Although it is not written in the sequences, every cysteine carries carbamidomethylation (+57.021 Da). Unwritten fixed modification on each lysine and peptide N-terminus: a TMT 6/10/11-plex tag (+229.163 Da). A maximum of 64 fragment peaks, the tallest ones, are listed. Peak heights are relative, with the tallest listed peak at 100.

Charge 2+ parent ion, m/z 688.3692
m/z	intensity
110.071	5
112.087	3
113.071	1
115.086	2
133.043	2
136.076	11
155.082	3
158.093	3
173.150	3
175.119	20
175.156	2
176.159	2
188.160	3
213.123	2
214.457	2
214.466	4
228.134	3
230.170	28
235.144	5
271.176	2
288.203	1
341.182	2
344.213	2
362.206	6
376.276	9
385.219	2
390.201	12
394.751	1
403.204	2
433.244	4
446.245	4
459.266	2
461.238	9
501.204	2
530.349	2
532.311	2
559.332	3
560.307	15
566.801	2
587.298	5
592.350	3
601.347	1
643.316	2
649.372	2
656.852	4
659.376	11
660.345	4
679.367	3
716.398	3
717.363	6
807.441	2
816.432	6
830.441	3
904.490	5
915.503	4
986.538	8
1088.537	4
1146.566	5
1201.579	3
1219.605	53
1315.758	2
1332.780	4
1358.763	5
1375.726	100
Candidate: CAVVGNSGNLR
Confidence: high, 99%
Next best: -
Mods: only the fixed ones | Formula: C53[13C]4H99N18[15N]O18S | Theoretical neutral mass: 1374.7241 Da | Share of listed intensity explained: 61% | Observed mass: 1374.724 Da
Assignments: 1375.726: precursor, 230.170: whole tag, 175.119: y1, 560.307: b3, 390.201: b1, 659.376: b4, 461.238: b2, 986.538: y10, 816.432: y8, 717.363: y7, 362.206: a1, 1088.537: b9, 915.503: y9, 660.345: y6, 433.244: a2, 716.398: b5, 158.093: y1-17, 830.441: b6, 112.087: imm. R-17, 679.367: precursor-18^2, 643.316: y6-17, 385.219: y3-17, 133.043: imm. C(cam), 271.176: y2-17, 532.311: a3, 459.266: y4, 288.203: y2

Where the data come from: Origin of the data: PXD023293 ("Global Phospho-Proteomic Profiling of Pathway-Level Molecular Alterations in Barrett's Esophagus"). Taxon: Homo sapiens. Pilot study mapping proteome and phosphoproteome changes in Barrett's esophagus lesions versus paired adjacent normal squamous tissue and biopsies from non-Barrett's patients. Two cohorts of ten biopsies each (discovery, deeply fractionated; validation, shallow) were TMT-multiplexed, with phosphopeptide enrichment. Sample details: material: esophageal biopsy; multiplexed: Barrett's esophagus, paired adjacent normal and non-Barrett's control biopsies. Protease for the digest: trypsin. Mass spectrometer used: Q Exactive HF-X. Charge deconvolution was applied to those fragments whose charge was readable.